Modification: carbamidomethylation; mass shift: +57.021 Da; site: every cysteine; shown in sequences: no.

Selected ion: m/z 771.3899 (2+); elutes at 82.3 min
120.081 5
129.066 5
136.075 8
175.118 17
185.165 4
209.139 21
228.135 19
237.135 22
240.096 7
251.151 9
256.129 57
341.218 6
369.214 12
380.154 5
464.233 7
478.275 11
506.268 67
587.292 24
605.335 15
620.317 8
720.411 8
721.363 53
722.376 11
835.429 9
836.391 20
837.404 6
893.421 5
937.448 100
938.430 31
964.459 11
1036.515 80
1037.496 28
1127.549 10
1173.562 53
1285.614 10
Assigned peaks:
- 175.118: y1
- 464.233: y4
- 620.317: y6
- 721.363: y7
- 836.391: y8
- 937.448: y9
- 1036.515: y10
- 1173.562: y11
- 587.292: y11(2+)
- 256.129: b2
- 369.214: b3
- 506.268: b4
- 605.335: b5
- 228.135: a2
- 341.218: a3
- 478.275: a4
- 209.139: internal HV-28
- 237.135: internal HV
- 251.151: internal LH
First choice: (fo)-NLLHVTDTGVGMTR
Confidence: 85%
PTMs: formylation on the N-terminus | Formula: C64H108N20O22S | Calculated monoisotopic mass: 1540.7668 Da | Intensity explained: 78% | Cleavages seen: 9 of 13 | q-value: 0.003 | Protein: Endoplasmin (Hsp90b1, Q66HD0) | Residues: 143-156 | Organism: Rattus norvegicus | Neutral mass: 1540.765 Da

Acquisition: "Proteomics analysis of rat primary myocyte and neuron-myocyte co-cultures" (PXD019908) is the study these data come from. Sampled organism(s): Rattus norvegicus. Sample conditions: material: neonatal cardiomyocyte and sympathetic neuron co-culture cells; treatment: co-culture with sympathetic stellate neurons. Proteolysis was carried out with trypsin. What were the spectra measured on? Q Exactive.